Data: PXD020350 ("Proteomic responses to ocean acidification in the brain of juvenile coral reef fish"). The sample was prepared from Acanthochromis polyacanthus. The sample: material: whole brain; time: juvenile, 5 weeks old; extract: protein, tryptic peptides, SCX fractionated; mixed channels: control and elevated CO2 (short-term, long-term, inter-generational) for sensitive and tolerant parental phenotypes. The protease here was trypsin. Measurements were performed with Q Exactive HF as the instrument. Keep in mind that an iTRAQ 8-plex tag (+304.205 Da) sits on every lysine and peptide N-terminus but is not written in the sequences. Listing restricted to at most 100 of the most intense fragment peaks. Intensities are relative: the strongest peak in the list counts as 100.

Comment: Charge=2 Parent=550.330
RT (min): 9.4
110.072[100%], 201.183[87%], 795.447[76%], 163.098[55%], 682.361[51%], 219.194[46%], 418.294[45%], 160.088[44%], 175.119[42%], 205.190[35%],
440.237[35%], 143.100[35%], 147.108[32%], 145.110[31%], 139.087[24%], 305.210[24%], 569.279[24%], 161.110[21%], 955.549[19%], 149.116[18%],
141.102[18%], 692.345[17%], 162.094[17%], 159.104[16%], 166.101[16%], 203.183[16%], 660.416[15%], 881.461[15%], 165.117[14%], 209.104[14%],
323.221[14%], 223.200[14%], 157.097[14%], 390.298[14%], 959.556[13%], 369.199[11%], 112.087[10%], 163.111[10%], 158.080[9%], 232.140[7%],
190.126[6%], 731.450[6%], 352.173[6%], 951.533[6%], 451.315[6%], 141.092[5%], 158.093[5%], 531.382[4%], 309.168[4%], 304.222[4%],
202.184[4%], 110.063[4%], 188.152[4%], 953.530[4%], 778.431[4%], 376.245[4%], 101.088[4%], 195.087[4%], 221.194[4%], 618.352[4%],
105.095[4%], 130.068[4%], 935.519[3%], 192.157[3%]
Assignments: immonium H = 110.072, y6 = 682.361, b1 = 418.294, y1 = 175.119, y4 = 440.237, whole tag = 305.210, y5 = 569.279, b3 = 660.416, a1 = 390.298, y3 = 369.199, immonium R-17 = 112.087, y2 = 232.140, b4 = 731.450, y3-17 = 352.173, y1-17 = 158.093, b2 = 531.382
Call: IIEAHGR
Estimated confidence: 99%
Other possibilities: none
Modified residues: only the fixed ones; Calculated mass: 1098.6452 Da; Backbone bonds with an ion: 6 of 6; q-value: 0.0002; Protein's organism: Acanthochromis polyacanthus; Precursor neutral mass: 1098.645 Da; Order not fixed by the main ion series: none